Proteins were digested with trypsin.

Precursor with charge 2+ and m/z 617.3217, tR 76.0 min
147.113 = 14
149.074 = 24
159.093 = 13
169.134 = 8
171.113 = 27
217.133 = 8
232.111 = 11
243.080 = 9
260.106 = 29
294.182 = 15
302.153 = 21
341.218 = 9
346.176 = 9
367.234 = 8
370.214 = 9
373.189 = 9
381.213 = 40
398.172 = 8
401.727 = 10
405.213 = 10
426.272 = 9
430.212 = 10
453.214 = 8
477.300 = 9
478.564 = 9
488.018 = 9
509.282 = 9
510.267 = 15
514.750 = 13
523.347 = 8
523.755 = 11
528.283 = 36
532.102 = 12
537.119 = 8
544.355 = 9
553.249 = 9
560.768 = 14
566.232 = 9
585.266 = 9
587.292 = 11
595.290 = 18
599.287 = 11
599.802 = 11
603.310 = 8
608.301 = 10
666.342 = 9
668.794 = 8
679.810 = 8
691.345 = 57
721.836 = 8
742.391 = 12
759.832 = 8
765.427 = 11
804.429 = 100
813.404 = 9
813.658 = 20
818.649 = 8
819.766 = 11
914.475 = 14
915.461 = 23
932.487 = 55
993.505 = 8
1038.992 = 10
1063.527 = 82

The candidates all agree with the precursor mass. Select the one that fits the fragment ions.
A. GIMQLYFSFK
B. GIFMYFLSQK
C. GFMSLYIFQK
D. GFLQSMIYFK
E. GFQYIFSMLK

Best fit: A
Matches among the b and y ions: 12 for A, 3 for B, 1 for C, 2 for D and 1 for E.

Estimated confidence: almost certain, 99%
Fragment ions:
  147.11 y1
  171.11 b2
  232.11 int(MQ-CO)
  260.11 int(MQ)
  294.18 y2
  302.15 b3
  346.18 y5++
  373.19 int(IMQ)
  381.21 y3
  398.17 int(YFS)
  405.21 int(QLY)
  430.21 b4
  510.27 y4-H2O
  523.76 y8-NH3++
  528.28 y4
  691.35 y5
  804.43 y6
  914.48 y7-H2O
  915.46 y7-NH3
  932.49 y7
  1063.53 y8